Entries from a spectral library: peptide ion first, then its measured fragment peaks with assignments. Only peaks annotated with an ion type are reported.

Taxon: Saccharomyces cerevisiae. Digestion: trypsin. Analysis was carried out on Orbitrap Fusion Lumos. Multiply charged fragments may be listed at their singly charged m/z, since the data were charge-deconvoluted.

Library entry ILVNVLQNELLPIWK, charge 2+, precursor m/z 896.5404
183.149 8 int LP-CO
186.124 11 int VN-CO
199.181 28 a2
211.144 8 int LP
213.160 7 int LV
214.118 12 int VN
227.175 42 b2
313.189 7 int VNV
326.244 7 b3
327.203 16 int LVN
333.192 25 y2
339.165 8 int NEL-H2O
357.177 8 int NEL
423.259 6 b4-NH3
426.273 9 int LVNV
440.288 18 b4
522.331 6 b5-NH3
539.356 13 b5
543.330 100 y4
652.441 6 b6
656.414 11 y5
1012.580 17 y8
1023.585 7 b9
1123.621 10 y9-NH3
1140.641 24 y9
1253.726 41 y10
1466.840 17 y12
P(correct): 99%